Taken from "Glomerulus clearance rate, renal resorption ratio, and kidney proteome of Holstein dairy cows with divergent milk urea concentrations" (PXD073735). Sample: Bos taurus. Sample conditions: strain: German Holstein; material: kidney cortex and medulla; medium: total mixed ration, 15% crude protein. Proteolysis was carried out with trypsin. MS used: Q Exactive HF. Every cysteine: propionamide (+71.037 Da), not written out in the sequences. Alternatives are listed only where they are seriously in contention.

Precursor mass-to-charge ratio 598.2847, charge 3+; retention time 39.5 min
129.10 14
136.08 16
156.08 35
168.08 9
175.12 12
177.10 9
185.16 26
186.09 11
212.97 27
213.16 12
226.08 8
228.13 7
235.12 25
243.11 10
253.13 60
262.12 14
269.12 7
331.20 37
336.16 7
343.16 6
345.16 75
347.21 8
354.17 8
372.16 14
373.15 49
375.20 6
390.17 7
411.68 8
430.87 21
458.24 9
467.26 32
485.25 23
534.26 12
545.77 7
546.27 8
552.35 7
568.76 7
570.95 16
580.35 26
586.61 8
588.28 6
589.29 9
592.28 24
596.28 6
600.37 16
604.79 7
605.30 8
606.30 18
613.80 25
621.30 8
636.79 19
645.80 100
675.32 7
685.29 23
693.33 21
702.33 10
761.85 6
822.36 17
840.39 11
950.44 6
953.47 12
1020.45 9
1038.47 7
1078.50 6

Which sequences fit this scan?
QGGFLPGGGSLHSPM[Oxidation]TPH - 0.98

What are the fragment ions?
156.08  y(1)
168.08  b(2)-H2O
186.09  b(2)
226.08  b(3)-NH3
235.12  y(2)-H2O
243.11  b(3)
253.13  y(2)
262.12  internal GGF
269.12  internal PGGG
336.16  y(3)-H2O
343.16  y(6)++
354.17  y(3)
372.16  b(4)-H2O
373.15  b(4)-NH3
375.20  internal GGFL
390.17  b(4)
411.68  y(7)++
485.25  b(5)-H2O
545.77  b(12)-H2O++
546.27  b(12)-NH3++
568.76  y(11)++
589.29  b(13)-H2O++
592.28  precursor-H2O+++
613.80  y(13)-CH4SO++
621.30  y(6)-CH4SO
636.79  y(13)-H2O++
645.80  y(13)++
685.29  y(6)
693.33  y(14)-H2O++
702.33  y(14)++
761.85  b(16)-H2O++
822.36  y(7)
840.39  b(10)-H2O
953.47  b(11)-H2O

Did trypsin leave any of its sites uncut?
No missed cleavages.